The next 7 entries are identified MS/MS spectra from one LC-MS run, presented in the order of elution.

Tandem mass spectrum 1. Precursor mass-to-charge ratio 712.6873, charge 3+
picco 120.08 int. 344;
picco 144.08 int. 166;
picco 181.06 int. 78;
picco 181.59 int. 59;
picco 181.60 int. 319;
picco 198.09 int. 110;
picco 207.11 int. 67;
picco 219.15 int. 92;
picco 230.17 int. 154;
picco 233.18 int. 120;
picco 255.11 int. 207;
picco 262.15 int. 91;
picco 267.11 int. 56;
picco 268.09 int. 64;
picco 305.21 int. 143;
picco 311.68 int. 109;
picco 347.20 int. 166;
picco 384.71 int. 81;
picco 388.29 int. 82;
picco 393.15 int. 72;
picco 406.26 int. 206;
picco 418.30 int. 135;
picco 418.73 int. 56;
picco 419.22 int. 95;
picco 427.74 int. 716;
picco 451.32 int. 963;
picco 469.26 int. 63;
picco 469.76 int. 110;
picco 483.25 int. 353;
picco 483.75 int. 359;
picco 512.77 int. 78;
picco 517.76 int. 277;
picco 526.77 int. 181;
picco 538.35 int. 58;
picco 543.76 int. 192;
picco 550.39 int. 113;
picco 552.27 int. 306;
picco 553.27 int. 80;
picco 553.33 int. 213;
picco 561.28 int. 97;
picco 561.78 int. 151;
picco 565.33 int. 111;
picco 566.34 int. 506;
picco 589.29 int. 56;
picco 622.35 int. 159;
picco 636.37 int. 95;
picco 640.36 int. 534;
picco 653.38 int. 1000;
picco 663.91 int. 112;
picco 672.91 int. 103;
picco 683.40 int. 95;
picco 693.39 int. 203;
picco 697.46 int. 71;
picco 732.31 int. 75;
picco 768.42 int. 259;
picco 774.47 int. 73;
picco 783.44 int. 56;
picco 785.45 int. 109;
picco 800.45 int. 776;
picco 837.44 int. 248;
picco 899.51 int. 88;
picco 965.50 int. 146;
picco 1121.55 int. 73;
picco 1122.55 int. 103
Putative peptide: [+304.2071]-TFSAGS[+79.9663]QSSVFSDK[+304.2071]
Confidence: high
Calculated monoisotopic mass: 2135.0433 Da
Error: -1.5 ppm
Backbone bonds with an ion: 9 of 13
Source protein: Tyrosine-protein phosphatase non-receptor type 21 (Ptpn21, Q62136)
Order taken from the database: A4-G5, S6-S9
Interpreted peaks:
120.08 imm. F
305.21 cleaved tag
406.26 b1
451.32 y1
553.33 b2
566.34 y2
622.35 b3-H2O
640.36 b3
653.38 y3
693.39 b4-H2O
768.42 b5
800.45 y4
837.44 b6-H3PO4
899.51 y5
965.50 b7-H3PO4

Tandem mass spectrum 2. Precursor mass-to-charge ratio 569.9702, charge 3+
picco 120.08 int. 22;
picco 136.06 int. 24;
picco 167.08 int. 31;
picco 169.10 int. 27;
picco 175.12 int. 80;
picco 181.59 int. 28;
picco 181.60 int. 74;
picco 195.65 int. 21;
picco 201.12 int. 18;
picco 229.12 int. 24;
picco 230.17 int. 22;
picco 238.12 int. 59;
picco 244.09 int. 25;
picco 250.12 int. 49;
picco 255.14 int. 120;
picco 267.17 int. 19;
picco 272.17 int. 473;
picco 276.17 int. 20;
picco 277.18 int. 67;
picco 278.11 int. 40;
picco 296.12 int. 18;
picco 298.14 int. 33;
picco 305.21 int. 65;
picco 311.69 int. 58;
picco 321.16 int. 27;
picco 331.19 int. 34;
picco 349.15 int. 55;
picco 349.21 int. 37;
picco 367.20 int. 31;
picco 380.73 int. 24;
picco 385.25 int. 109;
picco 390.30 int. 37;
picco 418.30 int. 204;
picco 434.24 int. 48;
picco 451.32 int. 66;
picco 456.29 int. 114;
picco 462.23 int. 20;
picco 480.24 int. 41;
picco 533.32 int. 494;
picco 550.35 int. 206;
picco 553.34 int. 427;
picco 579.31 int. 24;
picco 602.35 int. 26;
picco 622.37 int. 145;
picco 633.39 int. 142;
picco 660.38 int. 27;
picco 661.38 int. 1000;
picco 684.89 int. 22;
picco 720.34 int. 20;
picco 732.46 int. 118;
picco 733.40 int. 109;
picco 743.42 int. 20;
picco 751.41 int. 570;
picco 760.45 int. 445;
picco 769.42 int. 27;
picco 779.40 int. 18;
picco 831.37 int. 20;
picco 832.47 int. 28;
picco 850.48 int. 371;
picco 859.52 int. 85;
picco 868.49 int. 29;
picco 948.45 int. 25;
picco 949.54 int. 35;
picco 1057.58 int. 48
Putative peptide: [+304.2071]-LDQVVES[+79.9663]PAIPR
Confidence: high
Calculated monoisotopic mass: 1706.8929 Da
Error: -2.4 ppm
Backbone bonds with an ion: 11 of 11
Source protein: Ankyrin-1 (Ank1, Q02357)
Order taken from the database: none
Interpreted peaks:
169.10 internal-PA
175.12 y1
201.12 internal-VE-CO
229.12 internal-VE
244.09 internal-DQ
255.14 y2-NH3
272.17 y2
277.18 y5 2+
305.21 cleaved tag
311.69 y6-H3PO4 2+
385.25 y3
390.30 a1
418.30 b1
456.29 y4
533.32 b2
553.34 y5
622.37 y6-H3PO4
633.39 a3
661.38 b3
720.34 y6
732.46 a4
743.42 b4-NH3
751.41 y7-H3PO4
760.45 b4
831.37 y7-H2O
850.48 y8-H3PO4
859.52 b5
948.45 y8
949.54 y9-H3PO4
1057.58 b7-H3PO4

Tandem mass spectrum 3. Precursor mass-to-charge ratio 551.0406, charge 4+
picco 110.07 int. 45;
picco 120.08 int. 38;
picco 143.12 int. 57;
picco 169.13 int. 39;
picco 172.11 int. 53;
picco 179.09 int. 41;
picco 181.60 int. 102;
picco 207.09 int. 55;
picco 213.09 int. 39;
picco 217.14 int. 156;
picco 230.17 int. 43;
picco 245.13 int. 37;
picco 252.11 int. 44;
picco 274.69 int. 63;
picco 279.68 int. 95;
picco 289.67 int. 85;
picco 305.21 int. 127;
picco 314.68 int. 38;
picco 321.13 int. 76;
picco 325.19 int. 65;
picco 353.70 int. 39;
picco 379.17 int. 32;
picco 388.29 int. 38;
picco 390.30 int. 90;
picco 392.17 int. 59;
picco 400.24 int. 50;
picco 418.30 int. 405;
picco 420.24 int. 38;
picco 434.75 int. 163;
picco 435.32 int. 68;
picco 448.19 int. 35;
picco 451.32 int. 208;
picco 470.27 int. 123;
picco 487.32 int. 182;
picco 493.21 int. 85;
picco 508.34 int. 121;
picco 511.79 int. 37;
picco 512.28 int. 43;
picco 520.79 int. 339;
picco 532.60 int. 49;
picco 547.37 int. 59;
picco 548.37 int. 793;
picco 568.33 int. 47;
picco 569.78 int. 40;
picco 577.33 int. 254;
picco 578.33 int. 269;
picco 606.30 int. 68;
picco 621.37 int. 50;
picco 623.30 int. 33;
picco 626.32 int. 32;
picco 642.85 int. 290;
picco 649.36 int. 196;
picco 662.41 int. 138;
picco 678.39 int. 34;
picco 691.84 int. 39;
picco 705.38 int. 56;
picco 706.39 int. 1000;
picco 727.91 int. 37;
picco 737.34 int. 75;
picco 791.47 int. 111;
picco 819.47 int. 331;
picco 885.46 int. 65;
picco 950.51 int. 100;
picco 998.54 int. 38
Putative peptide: [+304.2071]-LC[+57.0215]AGIMITAS[+79.9663]HNPK[+304.2071]
Confidence: high
Calculated monoisotopic mass: 2200.1395 Da
Error: -2.8 ppm
Backbone bonds with an ion: 11 of 13
Source protein: Phosphopentomutase (Pgm2, Q7TSV4)
Order taken from the database: T8-S10
Interpreted peaks:
110.07 imm. H
217.14 internal-IM-CO
245.13 internal-IM
252.11 internal-HN
274.69 y2 2+
305.21 cleaved tag
390.30 a1
400.24 y4 2+
418.30 b1
434.75 y5-H3PO4 2+
451.32 y1
470.27 y6-H3PO4 2+
520.79 y7-H3PO4 2+
548.37 y2
569.78 y7 2+
577.33 y8-H3PO4 2+
578.33 b2
621.37 a3
626.32 y8 2+
642.85 y9-H3PO4 2+
649.36 b3
662.41 y3
678.39 a4
691.84 y9 2+
706.39 b4
727.91 y11-H3PO4 2+
791.47 a5
819.47 b5
950.51 b6

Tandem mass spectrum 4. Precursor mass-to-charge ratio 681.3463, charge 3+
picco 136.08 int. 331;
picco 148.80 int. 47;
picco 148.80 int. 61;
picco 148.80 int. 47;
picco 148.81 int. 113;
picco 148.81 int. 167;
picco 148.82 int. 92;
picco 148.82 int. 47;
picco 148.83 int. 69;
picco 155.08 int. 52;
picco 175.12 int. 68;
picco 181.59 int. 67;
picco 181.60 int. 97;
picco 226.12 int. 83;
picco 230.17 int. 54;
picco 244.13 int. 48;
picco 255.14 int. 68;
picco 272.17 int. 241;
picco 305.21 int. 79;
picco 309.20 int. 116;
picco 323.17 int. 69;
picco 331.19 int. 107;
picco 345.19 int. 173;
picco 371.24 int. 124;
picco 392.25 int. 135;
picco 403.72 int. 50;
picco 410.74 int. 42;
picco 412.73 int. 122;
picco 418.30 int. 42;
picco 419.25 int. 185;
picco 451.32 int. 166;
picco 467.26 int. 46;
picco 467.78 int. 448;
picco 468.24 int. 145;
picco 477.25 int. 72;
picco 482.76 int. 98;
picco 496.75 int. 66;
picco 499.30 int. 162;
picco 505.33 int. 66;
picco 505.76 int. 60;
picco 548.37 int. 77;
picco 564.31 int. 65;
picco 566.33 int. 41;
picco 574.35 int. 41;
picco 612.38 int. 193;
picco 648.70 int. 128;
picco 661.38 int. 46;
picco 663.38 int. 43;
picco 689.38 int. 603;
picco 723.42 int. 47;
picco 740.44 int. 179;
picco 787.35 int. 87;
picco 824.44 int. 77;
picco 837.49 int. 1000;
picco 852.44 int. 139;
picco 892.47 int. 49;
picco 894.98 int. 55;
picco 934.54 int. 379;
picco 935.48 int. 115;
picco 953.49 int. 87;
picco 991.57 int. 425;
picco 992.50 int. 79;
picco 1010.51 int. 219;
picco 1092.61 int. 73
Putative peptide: [+304.2071]-SLS[+79.9663]DYTGPPQLQVPR
Confidence: high
Calculated monoisotopic mass: 2041.0206 Da
Error: -1.7 ppm
Backbone bonds with an ion: 13 of 14
Source protein: Supervillin (Svil, Q8K4L3)
Order taken from the database: S3-D4
Interpreted peaks:
136.08 imm. Y
155.08 internal-GP
175.12 y1
226.12 internal-PQ
255.14 y2-NH3
272.17 y2
305.21 cleaved tag
323.17 internal-PPQ
371.24 y3
392.25 b1
410.74 y7-NH3 2+
419.25 y7 2+
467.26 internal-PQLQ
467.78 y8 2+
499.30 y4
505.33 b2
564.31 internal-PPQLQ
566.33 internal-PQLQV
574.35 b3-H3PO4
612.38 y5
663.38 internal-PPQLQV
689.38 b4-H3PO4
723.42 y6-NH3
740.44 y6
787.35 b4
837.49 y7
852.44 b5-H3PO4
934.54 y8
953.49 b6-H3PO4
991.57 y9
1010.51 b7-H3PO4
1092.61 y10

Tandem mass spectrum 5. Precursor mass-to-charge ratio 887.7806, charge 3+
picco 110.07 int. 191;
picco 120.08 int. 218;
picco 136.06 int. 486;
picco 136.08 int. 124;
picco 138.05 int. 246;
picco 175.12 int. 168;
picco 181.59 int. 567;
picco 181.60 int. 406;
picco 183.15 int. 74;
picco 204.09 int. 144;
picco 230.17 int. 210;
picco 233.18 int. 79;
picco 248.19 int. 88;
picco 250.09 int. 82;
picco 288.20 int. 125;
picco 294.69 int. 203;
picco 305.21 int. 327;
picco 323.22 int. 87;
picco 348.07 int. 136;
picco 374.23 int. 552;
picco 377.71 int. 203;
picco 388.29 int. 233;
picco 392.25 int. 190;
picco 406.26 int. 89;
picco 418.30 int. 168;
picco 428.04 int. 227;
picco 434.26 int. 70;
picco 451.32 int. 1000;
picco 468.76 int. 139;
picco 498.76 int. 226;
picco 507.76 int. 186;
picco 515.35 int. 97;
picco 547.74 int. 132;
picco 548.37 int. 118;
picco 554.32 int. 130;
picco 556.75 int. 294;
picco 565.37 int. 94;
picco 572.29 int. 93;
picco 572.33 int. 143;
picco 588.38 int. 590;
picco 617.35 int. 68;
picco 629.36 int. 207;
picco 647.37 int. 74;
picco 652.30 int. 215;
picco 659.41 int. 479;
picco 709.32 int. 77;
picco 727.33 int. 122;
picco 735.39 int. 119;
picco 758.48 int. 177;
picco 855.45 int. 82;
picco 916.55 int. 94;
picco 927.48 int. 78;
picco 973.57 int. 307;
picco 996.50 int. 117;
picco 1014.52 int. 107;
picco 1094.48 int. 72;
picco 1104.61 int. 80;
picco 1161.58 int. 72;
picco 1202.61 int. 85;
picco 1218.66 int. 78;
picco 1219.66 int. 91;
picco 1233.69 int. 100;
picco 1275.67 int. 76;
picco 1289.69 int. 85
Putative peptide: [+304.2071]-S[+79.9663]PTGPSNSFLANMGGTVAHK[+304.2071]
Confidence: high
Calculated monoisotopic mass: 2660.3279 Da
Error: -3.0 ppm
Backbone bonds with an ion: 10 of 19
Source protein: Splicing factor 45 (Rbm17, Q8JZX4)
Order taken from the database: S1-G4, P5-L10, G15-T16
Interpreted peaks:
110.07 imm. H
120.08 imm. F
294.69 y2 2+
305.21 cleaved tag
451.32 y1
572.33 b3-H3PO4
588.38 y2
629.36 b4-H3PO4
652.30 b3-H2O
659.41 y3
709.32 b4-H2O
727.33 b4
758.48 y4
916.55 y6
927.48 b7-H3PO4
973.57 y7
1014.52 b8-H3PO4
1094.48 b8-H2O
1104.61 y8
1161.58 b9-H3PO4
1218.66 y9
1219.66 y9 isotope
1289.69 y10

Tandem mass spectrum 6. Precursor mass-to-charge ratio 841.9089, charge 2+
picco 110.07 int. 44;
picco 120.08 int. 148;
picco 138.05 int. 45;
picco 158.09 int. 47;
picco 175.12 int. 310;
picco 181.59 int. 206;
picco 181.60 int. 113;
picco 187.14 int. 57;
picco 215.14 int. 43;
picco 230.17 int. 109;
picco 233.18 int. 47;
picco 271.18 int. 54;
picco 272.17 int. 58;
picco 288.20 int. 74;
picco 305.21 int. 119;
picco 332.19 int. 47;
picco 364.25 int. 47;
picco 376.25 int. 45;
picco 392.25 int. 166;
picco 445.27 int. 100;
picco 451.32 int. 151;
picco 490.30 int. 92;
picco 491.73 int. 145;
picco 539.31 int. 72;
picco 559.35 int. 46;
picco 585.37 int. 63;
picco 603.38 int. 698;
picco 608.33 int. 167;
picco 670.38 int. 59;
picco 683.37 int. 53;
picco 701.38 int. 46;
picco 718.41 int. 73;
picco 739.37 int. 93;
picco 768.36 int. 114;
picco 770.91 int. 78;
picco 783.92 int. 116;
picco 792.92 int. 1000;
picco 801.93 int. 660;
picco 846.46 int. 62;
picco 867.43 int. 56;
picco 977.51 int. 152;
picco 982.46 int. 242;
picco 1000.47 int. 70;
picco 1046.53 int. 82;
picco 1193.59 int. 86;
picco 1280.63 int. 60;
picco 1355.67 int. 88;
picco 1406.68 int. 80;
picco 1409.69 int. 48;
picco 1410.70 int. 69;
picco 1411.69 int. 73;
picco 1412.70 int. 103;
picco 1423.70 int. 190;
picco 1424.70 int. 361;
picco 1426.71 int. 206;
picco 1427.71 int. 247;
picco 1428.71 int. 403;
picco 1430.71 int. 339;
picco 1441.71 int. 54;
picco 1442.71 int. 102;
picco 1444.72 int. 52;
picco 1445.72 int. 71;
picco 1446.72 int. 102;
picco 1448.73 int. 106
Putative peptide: [+304.2071]-SFS[+79.9663]MQDLTTIR
Confidence: high
Calculated monoisotopic mass: 1681.8071 Da
Error: -2.3 ppm
Backbone bonds with an ion: 9 of 10
Source protein: Receptor expression-enhancing protein 1 (Reep1, Q8BGH4)
Order taken from the database: none
Interpreted peaks:
120.08 imm. F
158.09 y1-NH3
175.12 y1
187.14 internal-LT-CO
215.14 internal-LT
271.18 y2-NH3
288.20 y2
305.21 cleaved tag
364.25 a1
392.25 b1
490.30 y4
539.31 b2
585.37 y5-H2O
603.38 y5
608.33 b3-H3PO4
701.38 y6-NH3
718.41 y6
739.37 b4-H3PO4
792.92 prec-H3PO4 2+
846.46 y7
867.43 b5-H3PO4
977.51 y8
982.46 b6-H3PO4
1046.53 y9-H3PO4
1193.59 y10-H3PO4

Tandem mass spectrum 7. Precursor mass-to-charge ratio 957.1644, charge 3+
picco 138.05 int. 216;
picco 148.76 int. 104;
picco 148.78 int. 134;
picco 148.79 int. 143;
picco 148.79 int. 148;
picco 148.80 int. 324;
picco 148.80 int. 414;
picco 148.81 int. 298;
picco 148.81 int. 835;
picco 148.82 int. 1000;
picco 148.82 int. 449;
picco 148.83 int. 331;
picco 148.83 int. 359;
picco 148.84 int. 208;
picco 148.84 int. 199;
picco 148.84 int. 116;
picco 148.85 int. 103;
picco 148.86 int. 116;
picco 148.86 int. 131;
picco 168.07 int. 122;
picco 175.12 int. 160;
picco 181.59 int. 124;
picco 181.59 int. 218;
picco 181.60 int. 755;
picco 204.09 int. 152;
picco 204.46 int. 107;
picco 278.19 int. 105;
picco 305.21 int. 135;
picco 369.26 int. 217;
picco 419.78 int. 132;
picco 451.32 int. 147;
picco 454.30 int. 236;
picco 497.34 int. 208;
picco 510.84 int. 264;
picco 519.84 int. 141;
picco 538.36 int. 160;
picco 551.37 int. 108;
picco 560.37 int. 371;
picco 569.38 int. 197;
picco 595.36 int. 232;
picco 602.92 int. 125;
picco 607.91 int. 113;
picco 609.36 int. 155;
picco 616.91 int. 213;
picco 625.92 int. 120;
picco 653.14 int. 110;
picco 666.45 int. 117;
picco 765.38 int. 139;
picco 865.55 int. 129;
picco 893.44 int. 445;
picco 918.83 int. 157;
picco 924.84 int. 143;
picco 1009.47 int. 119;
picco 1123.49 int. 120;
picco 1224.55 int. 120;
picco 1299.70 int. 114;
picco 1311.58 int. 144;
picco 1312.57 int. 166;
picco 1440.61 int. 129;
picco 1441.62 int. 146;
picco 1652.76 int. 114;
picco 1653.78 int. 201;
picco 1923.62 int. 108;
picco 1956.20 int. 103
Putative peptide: [+304.2071]-K[+304.2071]TS[+79.9663]LVIVESTDDQSQVFER
Confidence: fairly high
Calculated monoisotopic mass: 2868.4767 Da
Error: -1.9 ppm
Backbone bonds with an ion: 10 of 18
Source protein: Ankyrin-2 (Ank2, Q8C8R3)
Order taken from the database: S3-V5, I6-V7, S14-E18
Interpreted peaks:
175.12 y1
305.21 cleaved tag
369.26 b1 2+
419.78 b2 2+
454.30 b3-H3PO4 2+
510.84 b4-H3PO4 2+
560.37 b5-H3PO4 2+
609.36 b5 2+
616.91 b6-H3PO4 2+
666.45 b7-H3PO4 2+
765.38 y6
893.44 y7
1123.49 y9
1224.55 y10
1311.58 y11
1440.61 y12
1441.62 y12 isotope
1652.76 y14
1653.78 y14 isotope

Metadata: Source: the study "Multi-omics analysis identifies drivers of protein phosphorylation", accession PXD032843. In terms of species, the sample is from Mus musculus. Recorded for this sample: strain: Collaborative Cross strains (mixed in multiplex); material: heart; treatment: fasted 6 hours; extract: Fe-NTA phosphopeptide enrichment; multiplexed samples: male and female mice of 58 Collaborative Cross strains plus pooled reference. Protease for the digest: trypsin. Tandem mass spectra were obtained by HCD.